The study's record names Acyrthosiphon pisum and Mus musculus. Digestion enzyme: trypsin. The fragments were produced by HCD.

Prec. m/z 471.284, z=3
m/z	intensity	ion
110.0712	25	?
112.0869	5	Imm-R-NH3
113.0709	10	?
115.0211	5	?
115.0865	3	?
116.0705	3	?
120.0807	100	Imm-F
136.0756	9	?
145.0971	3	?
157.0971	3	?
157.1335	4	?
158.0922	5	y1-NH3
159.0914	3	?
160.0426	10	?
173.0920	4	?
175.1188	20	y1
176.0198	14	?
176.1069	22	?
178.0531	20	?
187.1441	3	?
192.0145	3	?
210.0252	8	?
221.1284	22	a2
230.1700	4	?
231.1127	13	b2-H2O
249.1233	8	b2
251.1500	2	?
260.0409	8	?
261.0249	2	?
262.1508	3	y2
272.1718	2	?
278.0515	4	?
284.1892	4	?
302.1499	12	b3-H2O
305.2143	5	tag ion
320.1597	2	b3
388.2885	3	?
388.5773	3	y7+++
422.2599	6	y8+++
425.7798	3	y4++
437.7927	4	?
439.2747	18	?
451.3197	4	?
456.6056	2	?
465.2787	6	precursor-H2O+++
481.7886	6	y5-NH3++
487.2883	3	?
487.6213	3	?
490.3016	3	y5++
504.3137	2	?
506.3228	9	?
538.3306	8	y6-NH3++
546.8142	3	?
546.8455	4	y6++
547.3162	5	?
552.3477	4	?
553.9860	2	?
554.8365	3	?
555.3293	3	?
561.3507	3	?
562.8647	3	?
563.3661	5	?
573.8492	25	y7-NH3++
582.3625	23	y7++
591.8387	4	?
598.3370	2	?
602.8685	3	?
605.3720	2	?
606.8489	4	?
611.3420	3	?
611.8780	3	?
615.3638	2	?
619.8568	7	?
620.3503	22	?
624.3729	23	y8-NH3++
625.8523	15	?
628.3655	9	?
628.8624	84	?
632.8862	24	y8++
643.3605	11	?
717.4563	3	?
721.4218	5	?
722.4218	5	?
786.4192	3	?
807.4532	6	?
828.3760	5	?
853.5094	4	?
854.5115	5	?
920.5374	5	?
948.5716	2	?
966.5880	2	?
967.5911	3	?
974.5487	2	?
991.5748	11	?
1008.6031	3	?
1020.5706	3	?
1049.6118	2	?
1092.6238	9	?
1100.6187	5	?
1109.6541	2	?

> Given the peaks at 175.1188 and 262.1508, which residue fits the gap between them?
The residue mass of serine (S) is 87.0320, which matches the gap of 87.0320.

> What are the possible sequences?
FTAIERK[TMTpro]SR
Confidence: near certain, 99%